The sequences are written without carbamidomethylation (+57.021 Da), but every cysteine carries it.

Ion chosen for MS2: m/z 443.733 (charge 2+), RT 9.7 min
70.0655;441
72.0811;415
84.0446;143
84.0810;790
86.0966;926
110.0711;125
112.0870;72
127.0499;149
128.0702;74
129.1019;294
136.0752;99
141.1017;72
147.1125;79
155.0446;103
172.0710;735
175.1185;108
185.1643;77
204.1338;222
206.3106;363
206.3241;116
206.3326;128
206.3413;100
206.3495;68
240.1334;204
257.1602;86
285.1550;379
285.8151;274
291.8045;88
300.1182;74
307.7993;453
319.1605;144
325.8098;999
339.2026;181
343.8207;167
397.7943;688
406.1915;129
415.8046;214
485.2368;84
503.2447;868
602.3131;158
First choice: GNLVPSDGK 0.99
Chemical formula: C37H63N11O14
Calculated monoisotopic mass: 885.4556 Da
Explained intensity: 54%
Cleavages seen: 7 of 8
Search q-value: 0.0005
Protein: Titin (Ttn, A2ASS6)
Organism: Mus musculus
Neutral mass: 885.451 Da
Order not fixed by the main ion series: G1-N2
Assigned peaks: 70.07 [Imm-P], 72.08 [Imm-V], 84.08 [Imm-K-NH3], 86.10 [Imm-L/I], 129.10 [y1-H2O], 147.11 [y1], 155.04 [b2-NH3], 172.07 [b2], 204.13 [y2], 257.16 [a3], 285.16 [b3], 300.12 [internal PSD], 319.16 [y3], 406.19 [y4], 485.24 [y5-H2O], 503.24 [y5], 602.31 [y6]

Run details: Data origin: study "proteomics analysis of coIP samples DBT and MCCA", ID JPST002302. The biological material was derived from Mus musculus. Recorded for this sample: genotype: wild type; treatment: IgG control pull-down. Cleavage enzyme: trypsin. Spectra from Q Exactive, fragmentation method HCD.